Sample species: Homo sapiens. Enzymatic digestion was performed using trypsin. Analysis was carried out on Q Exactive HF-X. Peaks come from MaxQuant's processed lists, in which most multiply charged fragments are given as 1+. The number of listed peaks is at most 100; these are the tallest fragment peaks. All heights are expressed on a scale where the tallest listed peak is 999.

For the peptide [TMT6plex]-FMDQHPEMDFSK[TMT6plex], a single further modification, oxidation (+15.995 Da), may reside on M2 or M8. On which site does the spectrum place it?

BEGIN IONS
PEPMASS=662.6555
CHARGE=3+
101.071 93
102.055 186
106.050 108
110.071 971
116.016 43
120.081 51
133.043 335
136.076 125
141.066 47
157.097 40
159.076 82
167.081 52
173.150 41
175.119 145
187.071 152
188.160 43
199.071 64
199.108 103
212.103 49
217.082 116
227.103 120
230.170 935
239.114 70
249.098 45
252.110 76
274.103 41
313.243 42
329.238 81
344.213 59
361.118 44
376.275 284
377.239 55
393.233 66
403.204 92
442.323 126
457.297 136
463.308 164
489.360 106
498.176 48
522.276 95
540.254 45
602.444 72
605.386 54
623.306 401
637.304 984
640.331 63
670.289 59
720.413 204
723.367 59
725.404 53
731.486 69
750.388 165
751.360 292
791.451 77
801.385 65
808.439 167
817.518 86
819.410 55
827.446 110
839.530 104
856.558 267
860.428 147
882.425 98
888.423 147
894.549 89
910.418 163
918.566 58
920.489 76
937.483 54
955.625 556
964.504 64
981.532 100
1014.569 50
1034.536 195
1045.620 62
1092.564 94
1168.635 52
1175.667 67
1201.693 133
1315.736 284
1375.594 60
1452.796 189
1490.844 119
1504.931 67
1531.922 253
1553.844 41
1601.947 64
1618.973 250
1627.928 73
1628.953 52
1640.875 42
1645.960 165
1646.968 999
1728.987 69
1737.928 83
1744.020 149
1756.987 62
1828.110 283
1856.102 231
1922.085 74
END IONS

For b3 at 623.306, b4 at 751.360 and b5 at 888.423, M8 gives a match and placement on M2 gives none. M8 is the site: [TMT6plex]-FMDQHPEM[Oxidation]DFSK[TMT6plex].

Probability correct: 99%
Marked peaks: imm(Q) (101.07); imm(E) (102.06); imm(H) (110.07); imm(F) (120.08); whole tag (230.17); y1 (376.28); b1 (377.24); y2 (463.31); b3 (623.31); a4 (723.37); y4 (725.40); b4 (751.36); y5-CH4SO (808.44); a5 (860.43); b5 (888.42); y6-CH4SO (937.48); y7-CH4SO (1034.54)